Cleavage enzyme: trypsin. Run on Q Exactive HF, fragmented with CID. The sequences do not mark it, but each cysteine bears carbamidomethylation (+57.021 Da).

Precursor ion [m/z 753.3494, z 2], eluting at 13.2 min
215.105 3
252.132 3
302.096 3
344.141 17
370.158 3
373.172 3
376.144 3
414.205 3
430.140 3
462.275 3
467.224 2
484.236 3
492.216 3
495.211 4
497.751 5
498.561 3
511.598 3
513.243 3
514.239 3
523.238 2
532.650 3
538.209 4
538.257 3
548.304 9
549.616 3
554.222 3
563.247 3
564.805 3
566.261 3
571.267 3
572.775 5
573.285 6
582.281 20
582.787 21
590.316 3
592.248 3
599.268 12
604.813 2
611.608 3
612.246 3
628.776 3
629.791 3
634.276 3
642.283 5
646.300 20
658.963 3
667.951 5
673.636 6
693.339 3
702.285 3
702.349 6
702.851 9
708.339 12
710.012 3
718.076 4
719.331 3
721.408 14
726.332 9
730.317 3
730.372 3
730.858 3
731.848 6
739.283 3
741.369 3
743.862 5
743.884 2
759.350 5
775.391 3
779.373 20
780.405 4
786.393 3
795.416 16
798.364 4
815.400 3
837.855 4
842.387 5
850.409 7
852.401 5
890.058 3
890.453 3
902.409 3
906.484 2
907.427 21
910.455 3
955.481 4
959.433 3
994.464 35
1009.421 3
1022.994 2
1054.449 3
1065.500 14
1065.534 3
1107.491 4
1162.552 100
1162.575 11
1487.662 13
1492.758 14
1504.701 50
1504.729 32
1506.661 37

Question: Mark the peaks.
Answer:
m/z 215.105: b2
m/z 344.141: b3
m/z 548.304: y5
m/z 572.775: y12-H2O++
m/z 599.268: b6
m/z 646.300: y13++
m/z 708.339: y6
m/z 779.373: y7
m/z 798.364: b9
m/z 850.409: y8
m/z 907.427: y9
m/z 994.464: y10
m/z 1065.500: y11
m/z 1162.552: y12

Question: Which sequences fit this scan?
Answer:
#1 VDEPASGAACSSLNK (confidence 99%)

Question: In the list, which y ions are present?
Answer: y5, y6, y7, y8, y9, y10, y11, y12 and y13.

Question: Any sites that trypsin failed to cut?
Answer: None were missed.

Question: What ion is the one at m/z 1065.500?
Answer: At m/z 1065.500 the ion is y11, which denotes the last 11 residues (ASGAACSSLNK), charge 1+.